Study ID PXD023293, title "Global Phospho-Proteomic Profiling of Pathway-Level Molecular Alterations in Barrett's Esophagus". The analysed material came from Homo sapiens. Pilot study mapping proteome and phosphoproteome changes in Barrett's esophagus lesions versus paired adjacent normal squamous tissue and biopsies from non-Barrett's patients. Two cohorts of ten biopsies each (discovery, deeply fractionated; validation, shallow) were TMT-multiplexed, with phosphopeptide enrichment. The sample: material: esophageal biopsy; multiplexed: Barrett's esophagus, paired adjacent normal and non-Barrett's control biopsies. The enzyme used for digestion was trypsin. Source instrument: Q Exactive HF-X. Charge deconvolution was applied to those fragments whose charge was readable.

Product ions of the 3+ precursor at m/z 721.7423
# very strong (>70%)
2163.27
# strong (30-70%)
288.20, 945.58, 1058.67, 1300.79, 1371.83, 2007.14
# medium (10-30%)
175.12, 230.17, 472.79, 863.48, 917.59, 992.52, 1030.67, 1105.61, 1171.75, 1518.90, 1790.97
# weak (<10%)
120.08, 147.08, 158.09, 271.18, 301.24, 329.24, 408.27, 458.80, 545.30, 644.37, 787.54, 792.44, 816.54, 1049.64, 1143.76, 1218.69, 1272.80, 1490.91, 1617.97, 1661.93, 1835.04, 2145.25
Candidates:
* (tmt)-EVFSK(tmt)PISWEELLQ (0.90)
Chemical formula: C96[13C]8H161N19[15N]2O28 | Calculated monoisotopic mass: 2162.2029 Da | Precursor mass error: +1.0 ppm | Backbone bonds with an ion: 4 of 13 | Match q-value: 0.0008 | Protein: Striatin-interacting protein 1 (STRIP1, Q5VSL9) | Location: 824-837 | Order not shown by the fragments: E1-K5, P6-E10
Matched peaks: {"147.08": "y1", "1049.64": "b5", "1661.93": "b10", "1790.97": "b11", "120.08": "imm(F)", "230.17": "whole tag"}